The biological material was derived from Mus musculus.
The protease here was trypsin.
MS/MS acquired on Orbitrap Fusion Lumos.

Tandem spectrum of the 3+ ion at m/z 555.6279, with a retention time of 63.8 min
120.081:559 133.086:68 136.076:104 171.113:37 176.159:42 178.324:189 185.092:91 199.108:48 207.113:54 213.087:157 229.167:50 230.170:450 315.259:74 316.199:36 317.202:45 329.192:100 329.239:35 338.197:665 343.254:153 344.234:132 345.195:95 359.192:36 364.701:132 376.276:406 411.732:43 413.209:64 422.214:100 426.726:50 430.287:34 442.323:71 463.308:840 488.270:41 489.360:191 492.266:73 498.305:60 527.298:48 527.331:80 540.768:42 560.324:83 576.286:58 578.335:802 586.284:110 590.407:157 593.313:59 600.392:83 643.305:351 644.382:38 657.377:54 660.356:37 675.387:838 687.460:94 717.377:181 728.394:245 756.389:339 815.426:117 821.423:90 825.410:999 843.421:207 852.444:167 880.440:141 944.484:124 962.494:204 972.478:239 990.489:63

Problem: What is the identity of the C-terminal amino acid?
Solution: Lysine [K].

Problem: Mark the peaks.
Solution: 120.081 = F immonium, 136.076 = Y immonium, 171.113 = internal GI, 185.092 = internal PD-CO, 213.087 = internal PD, 230.170 = tag ion, 315.259 = a1+, 329.192 = y4-H2O++, 338.197 = y4++, 343.254 = b1+, 376.276 = y1+, 411.732 = y5++, 463.308 = y2+, 560.324 = y3-H2O+, 578.335 = y3+, 586.284 = b2+, 643.305 = b3+, 657.377 = y4-H2O+, 675.387 = y4+, 728.394 = a4+, 756.389 = b4+, 815.426 = a5+, 825.410 = b5-H2O+, 843.421 = b5+, 962.494 = a6+, 972.478 = b6-H2O+, 990.489 = b6+

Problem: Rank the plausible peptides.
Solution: [TMT6plex]-IY[Phospho]GISFPDSK[TMT6plex]
Probability correct: 99%
Not ruled out: none in contention